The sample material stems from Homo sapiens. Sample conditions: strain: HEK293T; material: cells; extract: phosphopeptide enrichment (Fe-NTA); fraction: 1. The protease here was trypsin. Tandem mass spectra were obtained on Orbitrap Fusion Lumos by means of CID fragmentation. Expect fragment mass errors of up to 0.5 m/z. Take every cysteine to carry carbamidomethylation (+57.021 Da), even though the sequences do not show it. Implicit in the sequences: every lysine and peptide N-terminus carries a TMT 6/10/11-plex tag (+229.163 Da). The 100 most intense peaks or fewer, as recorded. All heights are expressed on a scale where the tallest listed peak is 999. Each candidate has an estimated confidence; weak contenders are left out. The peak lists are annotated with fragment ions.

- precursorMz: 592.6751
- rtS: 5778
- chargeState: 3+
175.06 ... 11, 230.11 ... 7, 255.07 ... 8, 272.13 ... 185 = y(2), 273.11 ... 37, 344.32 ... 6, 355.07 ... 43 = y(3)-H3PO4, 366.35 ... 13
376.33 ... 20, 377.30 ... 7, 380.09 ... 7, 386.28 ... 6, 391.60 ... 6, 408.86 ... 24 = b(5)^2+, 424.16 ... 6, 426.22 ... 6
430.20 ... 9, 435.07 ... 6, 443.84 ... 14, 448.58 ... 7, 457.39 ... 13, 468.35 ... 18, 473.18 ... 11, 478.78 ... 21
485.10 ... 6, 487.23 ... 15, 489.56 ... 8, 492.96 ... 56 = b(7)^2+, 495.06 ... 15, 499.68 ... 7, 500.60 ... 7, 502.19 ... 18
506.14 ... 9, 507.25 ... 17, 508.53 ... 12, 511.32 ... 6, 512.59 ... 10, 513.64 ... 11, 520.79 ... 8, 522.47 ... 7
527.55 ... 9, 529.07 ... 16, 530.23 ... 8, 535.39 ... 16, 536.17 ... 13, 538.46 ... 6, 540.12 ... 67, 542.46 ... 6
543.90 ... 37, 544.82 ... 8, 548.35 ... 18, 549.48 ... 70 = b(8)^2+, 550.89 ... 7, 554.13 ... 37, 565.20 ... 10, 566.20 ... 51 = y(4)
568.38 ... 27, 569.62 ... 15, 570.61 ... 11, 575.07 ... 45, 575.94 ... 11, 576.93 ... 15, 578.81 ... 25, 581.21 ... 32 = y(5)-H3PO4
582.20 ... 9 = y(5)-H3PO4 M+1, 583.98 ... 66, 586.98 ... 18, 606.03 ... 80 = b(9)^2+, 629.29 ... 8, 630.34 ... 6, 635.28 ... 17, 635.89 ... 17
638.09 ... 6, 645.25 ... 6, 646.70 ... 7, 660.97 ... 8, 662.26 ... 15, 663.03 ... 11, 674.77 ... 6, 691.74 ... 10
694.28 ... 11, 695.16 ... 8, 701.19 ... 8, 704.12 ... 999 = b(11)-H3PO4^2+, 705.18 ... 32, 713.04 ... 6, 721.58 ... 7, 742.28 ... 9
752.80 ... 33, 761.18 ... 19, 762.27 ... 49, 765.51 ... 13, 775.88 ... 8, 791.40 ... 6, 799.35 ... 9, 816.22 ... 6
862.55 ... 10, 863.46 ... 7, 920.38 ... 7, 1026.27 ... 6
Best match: RPYLGPALLLT(+79.97)PR
Conf.: 99%
Lower-ranked matches: none close
Modifications: phosphorylation on T11
Elemental formula: C77[13C]4H136N20[15N]O21P
Theoretical neutral mass: 1775.0062 Da
Precursor error: -1.5 ppm
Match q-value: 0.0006
From protein: Retinoic acid-induced protein 1 (RAI1, Q7Z5J4)
Residues: 1466-1478
Protein's organism: Homo sapiens
Order not shown by the fragments: R1-G5, P6-A7, L10-T11, P12-R13